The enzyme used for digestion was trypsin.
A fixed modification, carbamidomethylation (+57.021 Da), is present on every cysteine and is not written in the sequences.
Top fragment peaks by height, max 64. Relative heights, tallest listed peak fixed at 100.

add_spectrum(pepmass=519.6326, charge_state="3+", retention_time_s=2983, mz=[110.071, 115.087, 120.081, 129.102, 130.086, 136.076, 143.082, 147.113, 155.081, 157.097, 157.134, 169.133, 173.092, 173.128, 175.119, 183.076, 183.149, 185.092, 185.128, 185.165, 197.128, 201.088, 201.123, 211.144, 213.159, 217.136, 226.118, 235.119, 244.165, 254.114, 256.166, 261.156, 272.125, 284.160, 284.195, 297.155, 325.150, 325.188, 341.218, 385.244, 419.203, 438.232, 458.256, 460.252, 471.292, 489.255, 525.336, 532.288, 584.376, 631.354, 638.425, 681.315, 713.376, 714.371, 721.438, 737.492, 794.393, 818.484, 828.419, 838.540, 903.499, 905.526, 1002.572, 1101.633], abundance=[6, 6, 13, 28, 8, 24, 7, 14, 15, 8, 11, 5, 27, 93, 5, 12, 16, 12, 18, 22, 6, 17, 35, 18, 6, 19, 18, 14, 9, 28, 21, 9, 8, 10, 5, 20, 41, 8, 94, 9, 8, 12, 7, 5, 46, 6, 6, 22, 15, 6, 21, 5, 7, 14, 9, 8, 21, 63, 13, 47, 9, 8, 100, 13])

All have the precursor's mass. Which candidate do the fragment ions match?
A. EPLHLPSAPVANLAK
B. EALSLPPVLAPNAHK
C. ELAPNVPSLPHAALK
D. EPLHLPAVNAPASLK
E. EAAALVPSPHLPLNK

Answer: E
b and y ions matched in the spectrum: 1 for A, 2 for B, 1 for C, 1 for D and 11 for E.

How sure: firm, 99%
Labelled peaks: {"147.113": "y1", "261.156": "y2", "471.292": "y4", "584.376": "y5", "721.438": "y6", "818.484": "y7", "905.526": "y8", "1002.572": "y9", "1101.633": "y10", "201.088": "b2", "272.125": "b3", "129.102": "y1-H2O", "130.086": "y1-NH3", "183.076": "b2-H2O", "254.114": "b3-H2O", "325.150": "b4-H2O", "438.232": "b5-H2O", "173.092": "a2", "256.166": "internal AAL", "284.160": "internal VPS", "284.195": "internal ALV", "325.188": "internal PLN", "419.203": "internal PSPH", "532.288": "internal PSPHL", "110.071": "immonium H"}
Probable co-eluting peptide: TVTVLAIPPK (2+, m/z 519.83): b2 201.123, y2 244.165, y3 341.218, y5 525.336, y6 638.425, y7 737.492, y8 838.540